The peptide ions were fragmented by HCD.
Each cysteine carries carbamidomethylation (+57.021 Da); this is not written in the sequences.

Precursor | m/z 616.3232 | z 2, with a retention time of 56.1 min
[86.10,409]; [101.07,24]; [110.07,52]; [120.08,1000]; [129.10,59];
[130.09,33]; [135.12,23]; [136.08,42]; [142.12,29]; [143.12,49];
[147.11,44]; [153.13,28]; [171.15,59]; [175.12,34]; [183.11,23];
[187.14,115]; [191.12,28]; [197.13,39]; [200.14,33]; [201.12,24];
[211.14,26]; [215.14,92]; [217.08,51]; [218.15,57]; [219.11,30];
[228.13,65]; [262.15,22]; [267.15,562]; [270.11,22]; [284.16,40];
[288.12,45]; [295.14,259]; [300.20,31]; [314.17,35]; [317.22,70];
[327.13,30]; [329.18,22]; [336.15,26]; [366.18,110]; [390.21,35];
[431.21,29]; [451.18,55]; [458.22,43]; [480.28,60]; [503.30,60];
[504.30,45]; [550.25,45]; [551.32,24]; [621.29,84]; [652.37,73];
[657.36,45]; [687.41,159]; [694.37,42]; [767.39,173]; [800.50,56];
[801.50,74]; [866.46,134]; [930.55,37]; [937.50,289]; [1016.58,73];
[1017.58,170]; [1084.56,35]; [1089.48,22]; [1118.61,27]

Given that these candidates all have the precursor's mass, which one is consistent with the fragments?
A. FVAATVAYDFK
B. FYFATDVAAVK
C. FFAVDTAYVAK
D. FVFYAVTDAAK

Answer: C
A count of matched b and y ions gives 2 for A, 3 for B, 12 for C and 3 for D.

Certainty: confident
What each peak is: y1 at 147.11; y2 at 218.15; y3 at 317.22; y4 at 480.28; y5 at 551.32; y6 at 652.37; y7 at 767.39; y8 at 866.46; y9 at 937.50; y10 at 1084.56; b2 at 295.14; b3 at 366.18; y1-18 at 129.10; y1-17 at 130.09; y2-18 at 200.14; y2-17 at 201.12; a2 at 267.15; internal-FA-28 at 191.12; internal-DT at 217.08; internal-FA at 219.11; internal-DTA-18 at 270.11; internal-DTA at 288.12; internal-TAY at 336.15; internal-DTAY at 451.18; Imm-F at 120.08; Imm-Y at 136.08
Apparently also in the isolation window: LTSEIALLQSR, 2+, precursor 615.86. Ions: y1 at 175.12; b2 at 215.14; y2 at 262.15; y3 at 390.21; b4 at 431.21; y6 at 687.41; y7 at 800.50; y9 at 1016.58